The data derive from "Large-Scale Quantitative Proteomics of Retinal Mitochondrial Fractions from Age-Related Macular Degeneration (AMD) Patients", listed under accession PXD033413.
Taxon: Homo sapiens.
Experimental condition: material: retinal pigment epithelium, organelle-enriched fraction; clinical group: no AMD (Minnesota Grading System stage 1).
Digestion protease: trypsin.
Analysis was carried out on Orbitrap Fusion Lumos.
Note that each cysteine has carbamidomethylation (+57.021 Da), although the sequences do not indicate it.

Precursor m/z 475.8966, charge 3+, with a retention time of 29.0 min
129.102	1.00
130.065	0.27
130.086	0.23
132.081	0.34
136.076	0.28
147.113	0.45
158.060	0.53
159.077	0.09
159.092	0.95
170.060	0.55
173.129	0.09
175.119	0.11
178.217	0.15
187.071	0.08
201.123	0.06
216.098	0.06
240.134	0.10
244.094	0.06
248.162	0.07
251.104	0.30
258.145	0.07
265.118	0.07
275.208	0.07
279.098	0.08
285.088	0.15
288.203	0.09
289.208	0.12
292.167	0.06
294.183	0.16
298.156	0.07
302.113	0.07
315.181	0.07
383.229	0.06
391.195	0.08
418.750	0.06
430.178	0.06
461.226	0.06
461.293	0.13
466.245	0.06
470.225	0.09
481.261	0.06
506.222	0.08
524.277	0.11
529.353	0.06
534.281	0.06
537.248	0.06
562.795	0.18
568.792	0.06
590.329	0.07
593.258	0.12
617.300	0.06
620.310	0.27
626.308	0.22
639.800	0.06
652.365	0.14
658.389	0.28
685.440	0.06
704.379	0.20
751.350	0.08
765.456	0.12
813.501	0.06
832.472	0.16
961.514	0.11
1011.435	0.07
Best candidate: WDYEKNEWKK [99%]
Modifications: none; Formula: C67H92N16O19; Cleavages seen: 9 of 9; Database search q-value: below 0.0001; From protein: Cytochrome c oxidase subunit 4 isoform 1, mitochondrial (COX4I1, P13073); Protein positions: 160-169; Observed mass: 1424.668 Da
Fragment ions: 147.113: y1; 275.208: y2; 461.293: y3; 590.329: y4; 704.379: y5; 832.472: y6; 961.514: y7; 481.261: y7^2; 562.795: y8^2; 620.310: y9^2; 302.113: b2; 129.102: y1-H2O; 130.086: y1-NH3; 470.225: prec-NH3^3; 136.076: immonium Y; 159.092: immonium W